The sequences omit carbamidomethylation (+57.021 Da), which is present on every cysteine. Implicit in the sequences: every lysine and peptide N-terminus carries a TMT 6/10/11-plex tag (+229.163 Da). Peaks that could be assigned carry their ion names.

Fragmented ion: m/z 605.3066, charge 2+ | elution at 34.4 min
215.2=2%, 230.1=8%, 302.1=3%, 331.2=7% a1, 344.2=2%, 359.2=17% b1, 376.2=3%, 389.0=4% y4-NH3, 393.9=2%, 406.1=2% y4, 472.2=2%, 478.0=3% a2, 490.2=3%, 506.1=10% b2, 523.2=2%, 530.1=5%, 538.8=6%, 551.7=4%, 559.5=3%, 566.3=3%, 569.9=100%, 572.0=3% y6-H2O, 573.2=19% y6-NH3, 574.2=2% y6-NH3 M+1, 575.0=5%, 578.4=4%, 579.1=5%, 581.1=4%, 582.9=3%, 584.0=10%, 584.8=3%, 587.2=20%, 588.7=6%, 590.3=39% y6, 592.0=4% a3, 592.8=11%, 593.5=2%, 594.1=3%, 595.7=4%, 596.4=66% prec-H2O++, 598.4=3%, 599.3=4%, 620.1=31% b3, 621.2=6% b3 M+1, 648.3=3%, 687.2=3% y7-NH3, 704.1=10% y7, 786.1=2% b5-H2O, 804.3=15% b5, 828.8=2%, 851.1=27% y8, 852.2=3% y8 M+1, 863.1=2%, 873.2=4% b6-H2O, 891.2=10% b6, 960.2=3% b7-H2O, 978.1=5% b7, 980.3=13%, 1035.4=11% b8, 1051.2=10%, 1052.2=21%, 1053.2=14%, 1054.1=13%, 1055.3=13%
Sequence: EFNPSSSGR
Estimated confidence: high
Modified residues: only the fixed ones | Elemental formula: C48[13C]4H81N14[15N]O18 | Bonds covered: 7 of 8 | Protein match: Syntabulin (Sybu, Q8BHS8) | Protein positions: 60-68 | Stretches of unproven order: P4-S5

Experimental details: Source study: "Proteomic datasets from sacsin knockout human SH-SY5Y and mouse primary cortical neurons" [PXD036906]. Species sampled: Mus musculus. For digestion, trypsin was used. Fragmentation type: CID. Fragment tolerance: 0.5 m/z.